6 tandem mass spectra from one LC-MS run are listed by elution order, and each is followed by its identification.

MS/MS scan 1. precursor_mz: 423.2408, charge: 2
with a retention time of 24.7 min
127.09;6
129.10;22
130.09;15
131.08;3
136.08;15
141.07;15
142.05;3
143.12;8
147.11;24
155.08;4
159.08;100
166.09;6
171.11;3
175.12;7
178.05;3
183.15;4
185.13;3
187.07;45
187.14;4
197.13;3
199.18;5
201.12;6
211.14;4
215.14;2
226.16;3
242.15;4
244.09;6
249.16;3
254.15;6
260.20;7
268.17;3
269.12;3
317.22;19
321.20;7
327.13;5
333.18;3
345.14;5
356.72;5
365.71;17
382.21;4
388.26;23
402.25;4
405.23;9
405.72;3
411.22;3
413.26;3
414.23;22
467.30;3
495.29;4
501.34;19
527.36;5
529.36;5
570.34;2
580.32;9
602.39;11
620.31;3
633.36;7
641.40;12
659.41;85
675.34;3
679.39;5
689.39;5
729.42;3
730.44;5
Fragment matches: 129.10 is y(1)-H2O; 130.09 is y(1)-NH3; 143.12 is internal GL-CO; 147.11 is y(1); 159.08 is a(2); 171.11 is internal GL; 185.13 is internal IA; 187.07 is b(2); 187.14 is internal TI-CO; 197.13 is internal TI-H2O; 215.14 is internal TI; 242.15 is internal IAG; 244.09 is b(3); 260.20 is y(2); 317.22 is y(3); 321.20 is y(7)-H2O++; 327.13 is b(4)-H2O; 345.14 is b(4); 356.72 is y(8)-H2O++; 388.26 is y(4); 414.23 is p-H2O++; 501.34 is y(5); 602.39 is y(6); 641.40 is y(7)-H2O; 659.41 is y(7); 730.44 is y(8)
Proposed sequence: DAGTIAGLK 99%
Chemical formula: C36H64N10O13
Theoretical neutral mass: 844.4654 Da
Error: +1.9 ppm
Protein: Heat shock 70 kDa protein, mitochondrial (mhsp70, Q8I0H7)
Residues: 184-192
Precursor neutral mass: 844.467 Da

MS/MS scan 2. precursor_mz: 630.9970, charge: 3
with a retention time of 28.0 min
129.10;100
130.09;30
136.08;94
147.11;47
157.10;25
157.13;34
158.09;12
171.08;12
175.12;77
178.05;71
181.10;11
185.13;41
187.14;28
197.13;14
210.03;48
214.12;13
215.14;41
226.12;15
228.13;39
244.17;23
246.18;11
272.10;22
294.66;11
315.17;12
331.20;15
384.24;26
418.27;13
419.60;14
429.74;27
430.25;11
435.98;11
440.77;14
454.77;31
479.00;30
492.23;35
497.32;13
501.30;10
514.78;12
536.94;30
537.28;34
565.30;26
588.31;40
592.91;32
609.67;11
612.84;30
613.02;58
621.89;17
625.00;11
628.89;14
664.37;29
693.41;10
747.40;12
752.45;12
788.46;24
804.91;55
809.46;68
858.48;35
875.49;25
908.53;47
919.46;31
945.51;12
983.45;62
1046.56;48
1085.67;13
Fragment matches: 129.10 is y(1)-H2O; 130.09 is y(1)-NH3; 147.11 is y(1); 214.12 is internal GVG; 228.13 is b(2); 246.18 is y(2); 315.17 is internal SAGV; 384.24 is b(3); 418.27 is y(4); 454.77 is b(9)++; 492.23 is y(9)++; 497.32 is b(4); 501.30 is y(5)-CH4SO; 565.30 is y(5); 609.67 is p-CH4SO+++; 625.00 is p-H2O+++; 664.37 is y(6); 752.45 is b(7); 809.46 is b(8); 908.53 is b(9); 919.46 is y(9)-CH4SO; 983.45 is y(9)
Proposed sequence: LNRLPSAGVGDM(+15.99)VM(+15.99)ATVK 99%
Chemical formula: C79H139N23O26S2
Theoretical neutral mass: 1889.9703 Da
Error: -0.6 ppm
Protein: Large ribosomal subunit protein uL14 (rpl23, Q54G86)
Residues: 46-63
Precursor neutral mass: 1889.969 Da

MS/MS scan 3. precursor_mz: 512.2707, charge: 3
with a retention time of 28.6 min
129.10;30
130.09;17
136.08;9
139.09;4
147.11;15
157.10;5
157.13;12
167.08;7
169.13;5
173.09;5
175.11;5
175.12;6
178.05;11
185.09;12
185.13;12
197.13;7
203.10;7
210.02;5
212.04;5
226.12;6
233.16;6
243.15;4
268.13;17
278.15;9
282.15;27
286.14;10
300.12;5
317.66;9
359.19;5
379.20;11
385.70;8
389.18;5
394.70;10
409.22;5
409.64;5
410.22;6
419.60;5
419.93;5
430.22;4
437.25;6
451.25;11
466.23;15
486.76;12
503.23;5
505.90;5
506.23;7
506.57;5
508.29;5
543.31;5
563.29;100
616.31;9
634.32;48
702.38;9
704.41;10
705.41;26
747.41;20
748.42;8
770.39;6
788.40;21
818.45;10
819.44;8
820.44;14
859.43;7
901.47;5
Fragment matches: 129.10 is y(1)-H2O; 130.09 is y(1)-NH3; 147.11 is y(1); 157.10 is internal PS-CO; 157.13 is internal AL-CO; 167.08 is internal PS-H2O; 173.09 is internal TA; 185.09 is internal PS; 185.13 is internal AL; 243.15 is internal NK; 268.13 is internal PST-H2O; 278.15 is y(2); 282.15 is y(5)++; 286.14 is internal PST; 317.66 is y(6)++; 359.19 is b(6)++; 379.20 is y(3); 385.70 is b(7)-H2O++; 394.70 is b(7)++; 451.25 is b(8)++; 466.23 is y(4); 486.76 is b(9)++; 503.23 is b(4); 563.29 is y(5); 616.31 is b(5); 634.32 is y(6); 702.38 is y(13)++; 747.41 is y(7); 770.39 is b(7)-H2O; 788.40 is b(7); 818.45 is y(8); 901.47 is b(8)
Proposed sequence: MNKELTALAPSTMK 99%
Chemical formula: C65H115N17O21S2
Theoretical neutral mass: 1533.7895 Da
Error: +0.5 ppm
Precursor neutral mass: 1533.790 Da

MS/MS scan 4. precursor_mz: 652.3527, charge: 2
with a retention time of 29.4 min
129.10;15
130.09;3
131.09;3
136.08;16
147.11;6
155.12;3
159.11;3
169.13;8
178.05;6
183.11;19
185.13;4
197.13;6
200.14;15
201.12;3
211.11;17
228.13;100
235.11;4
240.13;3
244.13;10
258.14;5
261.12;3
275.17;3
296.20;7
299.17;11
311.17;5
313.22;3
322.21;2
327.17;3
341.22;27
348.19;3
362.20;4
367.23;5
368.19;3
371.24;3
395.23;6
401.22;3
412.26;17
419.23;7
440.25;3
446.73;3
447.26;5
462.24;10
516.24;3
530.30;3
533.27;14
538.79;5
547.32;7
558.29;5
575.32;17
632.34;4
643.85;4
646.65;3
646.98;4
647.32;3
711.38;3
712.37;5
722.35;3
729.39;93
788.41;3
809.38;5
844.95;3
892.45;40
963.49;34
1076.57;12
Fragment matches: 129.10 is y(1)-H2O; 130.09 is y(1)-NH3; 136.08 is imm(Y); 147.11 is y(1); 169.13 is internal PV-CO; 185.13 is internal IA; 197.13 is internal PV; 200.14 is a(2); 211.11 is b(2)-NH3; 228.13 is b(2); 235.11 is internal AY; 258.14 is y(2)-NH3; 261.12 is internal YP; 275.17 is y(2); 299.17 is internal NIA; 311.17 is internal PVN; 313.22 is a(3); 341.22 is b(3); 348.19 is internal IAY; 362.20 is y(3); 368.19 is internal PVNG; 395.23 is b(4)-NH3; 401.22 is y(4)-H2O; 412.26 is b(4); 419.23 is y(4); 446.73 is y(8)++; 462.24 is internal NIAY; 516.24 is y(5)-NH3; 533.27 is y(5); 538.79 is y(10)++; 547.32 is a(5); 558.29 is b(5)-NH3; 575.32 is b(5); 632.34 is y(6); 711.38 is y(7)-H2O; 712.37 is y(7)-NH3; 729.39 is y(7); 892.45 is y(8); 963.49 is y(9); 1076.57 is y(10)
Proposed sequence: LNIAYPVNGSQK 99%
Chemical formula: C58H94N16O18
Theoretical neutral mass: 1302.6932 Da
Error: -1.8 ppm
Protein: Small ribosomal subunit protein eS6 (rps6, Q54UU3)
Residues: 3-14
Precursor neutral mass: 1302.691 Da

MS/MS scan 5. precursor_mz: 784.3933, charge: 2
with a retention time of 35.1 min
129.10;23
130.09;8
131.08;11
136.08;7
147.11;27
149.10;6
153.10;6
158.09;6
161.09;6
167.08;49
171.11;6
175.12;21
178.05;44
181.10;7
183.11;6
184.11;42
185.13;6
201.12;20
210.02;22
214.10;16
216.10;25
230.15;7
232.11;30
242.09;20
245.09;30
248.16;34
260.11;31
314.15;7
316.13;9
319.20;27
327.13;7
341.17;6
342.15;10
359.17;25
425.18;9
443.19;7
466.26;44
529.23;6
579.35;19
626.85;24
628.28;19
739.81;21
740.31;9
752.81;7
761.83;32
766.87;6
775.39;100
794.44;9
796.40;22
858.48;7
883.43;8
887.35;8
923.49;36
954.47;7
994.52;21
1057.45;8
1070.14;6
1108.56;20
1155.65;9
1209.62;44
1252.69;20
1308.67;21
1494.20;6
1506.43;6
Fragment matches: 129.10 is y(1)-H2O; 130.09 is y(1)-NH3; 147.11 is y(1); 183.11 is internal VT-H2O; 201.12 is internal VT; 216.10 is internal TN; 230.15 is y(2)-H2O; 232.11 is a(2); 242.09 is b(2)-H2O; 248.16 is y(2); 260.11 is b(2); 319.20 is y(3); 341.17 is b(3)-H2O; 342.15 is b(3)-NH3; 359.17 is b(3); 443.19 is b(4)-NH3; 466.26 is y(4); 579.35 is y(5); 628.28 is b(6)-NH3; 775.39 is p-H2O++; 794.44 is y(7); 923.49 is y(8); 994.52 is y(9); 1108.56 is y(10); 1209.62 is y(11); 1308.67 is y(12)
Proposed sequence: QMVTNAENTLFATK 99%
Chemical formula: C67H110N18O23S
Theoretical neutral mass: 1566.7712 Da
Error: +0.5 ppm
Protein: Heat shock 70 kDa protein, mitochondrial (mhsp70, Q8I0H7)
Residues: 85-98
Precursor neutral mass: 1566.772 Da

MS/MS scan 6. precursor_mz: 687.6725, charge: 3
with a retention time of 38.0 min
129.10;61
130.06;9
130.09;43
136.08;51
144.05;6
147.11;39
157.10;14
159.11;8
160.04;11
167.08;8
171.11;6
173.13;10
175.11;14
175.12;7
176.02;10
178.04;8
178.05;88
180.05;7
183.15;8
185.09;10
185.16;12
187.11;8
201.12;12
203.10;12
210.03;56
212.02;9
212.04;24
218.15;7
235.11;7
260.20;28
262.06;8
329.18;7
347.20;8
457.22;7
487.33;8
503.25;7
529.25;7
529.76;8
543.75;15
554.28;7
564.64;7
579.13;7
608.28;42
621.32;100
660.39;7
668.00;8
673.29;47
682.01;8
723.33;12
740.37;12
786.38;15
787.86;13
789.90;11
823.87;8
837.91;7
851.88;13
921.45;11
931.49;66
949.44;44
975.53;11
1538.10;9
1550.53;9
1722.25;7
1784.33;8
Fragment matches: 129.10 is y(1)-H2O; 130.09 is y(1)-NH3; 136.08 is imm(Y); 147.11 is y(1); 260.20 is y(2); 457.22 is internal REGN; 487.33 is y(5); 543.75 is b(9)++; 608.28 is b(10)++; 673.29 is b(6); 723.33 is b(12)++; 786.38 is b(7); 787.86 is b(13)++; 837.91 is y(15)++; 851.88 is b(15)++; 921.45 is a(8); 949.44 is b(8); 975.53 is y(9)
Proposed sequence: TREGNDLYHEMVEAGVIK 99%
Chemical formula: C88H141N25O30S
Theoretical neutral mass: 2059.9997 Da
Error: -1.9 ppm
Protein: ATP synthase F(1) complex catalytic subunit beta, mitochondrial (atp5f1b, Q55CS9)
Residues: 290-307
Precursor neutral mass: 2059.996 Da

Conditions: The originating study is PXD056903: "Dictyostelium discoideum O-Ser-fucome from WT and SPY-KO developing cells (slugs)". Source organism: Dictyostelium discoideum. Anti-FOS antibody bead immunoprecipitation from CHAPS lysate, elution with methylfucoside in urea, reduction, alkylation, LysC/trypsin digestion, C18 cleanup; nanoLC 75 min gradient, Q Exactive Plus, stepped HCD, top 20. Recorded for this sample: strain: AX3; genotype: wild type; treatment: immunoprecipitation with anti-O-Ser-fucose antibody; extract: anti-FOS immunoprecipitate. The sample was digested using trypsin. Fragmentation by HCD; spectra measured on Q Exactive Plus.